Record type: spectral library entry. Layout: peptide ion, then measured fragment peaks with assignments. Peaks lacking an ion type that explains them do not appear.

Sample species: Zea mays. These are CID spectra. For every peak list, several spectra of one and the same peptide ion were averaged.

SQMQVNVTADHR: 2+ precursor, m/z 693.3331
216.094: 0.13 = b2
312.171: 0.25 = y2
347.131: 0.17 = b3
359.167: 0.06 = int(MQV)
427.196: 0.10 = y3
447.196: 0.04 = a4
458.163: 0.08 = b4-NH3
475.189: 0.23 = b4
498.233: 0.14 = y4
511.748: 0.06 = y9-NH3 2+
520.258: 0.07 = y9 2+
546.260: 0.06 = a5
556.246: 0.05 = b5-H2O
557.229: 0.08 = b5-NH3
574.257: 0.20 = b5
585.779: 0.26 = y10 2+
599.280: 0.57 = y5
640.810: 0.09 = y11-H2O 2+
649.807: 0.05 = y11 2+
684.320: 0.09 = precursor-H2O 2+
684.811: 0.20 = precursor-NH3 2+
688.299: 0.08 = b6
698.347: 0.30 = y6
770.340: 0.06 = b7-NH3
787.367: 0.13 = b7
794.381: 0.05 = y7-H2O
795.364: 0.09 = y7-NH3
812.388: 1.00 = y7
894.433: 0.06 = y8-NH3
911.456: 0.64 = y8
1022.486: 0.07 = y9-NH3
1039.515: 0.38 = y9
1153.527: 0.05 = y10-NH3
1170.553: 0.28 = y10
Probability correct: 99%

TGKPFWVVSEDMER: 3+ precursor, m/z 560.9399
431.200: 0.09 = int(PFW)
435.195: 0.09 = y3
531.283: 0.09 = b5
550.220: 0.22 = y4
679.262: 0.25 = y5
689.369: 0.06 = a6
717.361: 0.52 = b6
748.280: 0.07 = y6-H2O
766.291: 1.00 = y6
816.429: 0.48 = b7
865.360: 0.58 = y7
915.498: 0.06 = b8
964.429: 0.07 = y8
Probability correct: 99%

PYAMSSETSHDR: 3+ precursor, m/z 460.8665
207.109: 0.05 = int(YA-CO)
233.124: 0.22 = a2
235.103: 0.08 = int(YA)
261.120: 0.14 = b2
290.141: 0.09 = y2
332.155: 0.16 = b3
410.170: 0.06 = y3-NH3
416.176: 0.06 = y7 2+
427.197: 0.25 = y3
463.193: 0.07 = b4
497.203: 0.06 = y4-NH3
514.229: 0.51 = y4
516.204: 0.06 = y9-H2O 2+
525.212: 0.22 = y9 2+
532.215: 0.06 = b5-H2O
550.223: 0.08 = b5
551.723: 0.06 = y10-H2O 2+
560.730: 0.23 = y10 2+
597.268: 0.07 = y5-H2O
598.250: 0.09 = y5-NH3
615.276: 0.73 = y5
619.247: 0.07 = b6-H2O
637.253: 0.06 = b6
642.262: 0.14 = y11 2+
726.305: 0.09 = y6-H2O
744.317: 0.41 = y6
748.290: 0.04 = b7-H2O
766.298: 0.05 = b7
813.337: 0.11 = y7-H2O
814.327: 0.09 = y7-NH3
831.348: 0.55 = y7
900.367: 0.20 = y8-H2O
918.379: 1.00 = y8
1049.419: 0.29 = y9
1120.457: 0.12 = y10
Probability correct: 99%

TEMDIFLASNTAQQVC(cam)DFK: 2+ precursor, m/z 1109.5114
477.157: 0.80 = b4
562.245: 0.52 = a5
569.229: 0.99 = y4
572.229: 0.38 = b5-H2O
590.240: 0.88 = b5
668.301: 0.59 = y5
709.307: 0.27 = a6
719.294: 0.25 = b6-H2O
737.309: 0.95 = b6
796.354: 0.72 = y6
822.400: 0.41 = a7
832.381: 0.32 = b7-H2O
850.392: 0.87 = b7
893.424: 0.23 = a8
903.418: 0.40 = b8-H2O
921.430: 1.00 = b8
924.418: 0.61 = y7
990.447: 0.21 = b9-H2O
995.447: 0.62 = y8
1008.463: 0.33 = b9
1009.451: 0.16 = b9 M+1
1096.490: 0.38 = y9
1097.496: 0.52 = y9 M+1
1100.492: 0.22 = precursor-H2O 2+
1100.985: 1.00 = precursor-NH3 2+
1205.540: 0.20 = b11-H2O
1210.528: 0.52 = y10
1223.548: 0.19 = b11
1297.562: 0.47 = y11
1298.572: 0.51 = y11 M+1
1368.607: 0.44 = y12
1628.752: 0.24 = y14
Probability correct: 99%

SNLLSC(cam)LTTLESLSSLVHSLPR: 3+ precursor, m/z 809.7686
202.078: 0.14 = b2
315.161: 0.57 = b3
428.247: 0.20 = b4
472.282: 0.16 = y4
498.245: 0.11 = b5-NH3
609.336: 0.28 = y5
662.860: 0.16 = y12 2+
708.402: 0.26 = y6
820.443: 0.33 = y15 2+
820.944: 0.38 = y15 2+ M+1
876.985: 0.22 = y16 2+
957.000: 0.38 = y17 2+
991.506: 0.09 = y18-H2O 2+
995.553: 0.16 = y9
996.551: 0.16 = y9 M+1
1000.516: 1.00 = y18 2+
1057.056: 0.34 = y19 2+
1108.634: 0.08 = y10
Probability correct: 99%